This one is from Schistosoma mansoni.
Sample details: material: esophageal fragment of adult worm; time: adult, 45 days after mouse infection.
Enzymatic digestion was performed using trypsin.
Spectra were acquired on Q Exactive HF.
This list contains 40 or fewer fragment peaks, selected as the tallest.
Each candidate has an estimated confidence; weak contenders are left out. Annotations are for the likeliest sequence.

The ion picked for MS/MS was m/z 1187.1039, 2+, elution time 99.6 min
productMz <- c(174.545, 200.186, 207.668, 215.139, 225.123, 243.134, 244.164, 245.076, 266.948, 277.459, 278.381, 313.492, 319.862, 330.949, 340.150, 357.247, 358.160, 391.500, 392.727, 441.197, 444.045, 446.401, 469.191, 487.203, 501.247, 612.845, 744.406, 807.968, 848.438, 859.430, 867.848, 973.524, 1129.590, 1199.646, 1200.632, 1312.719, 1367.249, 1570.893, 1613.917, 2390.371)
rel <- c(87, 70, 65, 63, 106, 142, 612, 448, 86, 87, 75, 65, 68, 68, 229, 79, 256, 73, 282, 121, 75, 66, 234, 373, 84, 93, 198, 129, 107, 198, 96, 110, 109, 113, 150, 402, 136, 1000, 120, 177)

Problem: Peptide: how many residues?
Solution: Residues: 20.

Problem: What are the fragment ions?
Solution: 215.14 a2, 225.12 b2-H2O, 243.13 b2, 244.16 y2, 245.08 DE internal, 340.15 b3-H2O, 357.25 y3, 358.16 b3, 469.19 b4-H2O, 487.20 b4, 501.25 NC[+57.0215]LL internal, 744.41 y6, 859.43 y7, 1199.65 y10, 1312.72 y11

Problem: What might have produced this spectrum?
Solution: ELDEIC[+57.0215]TSILNLLDNC[+57.0215]LLPK (confidence 0.99)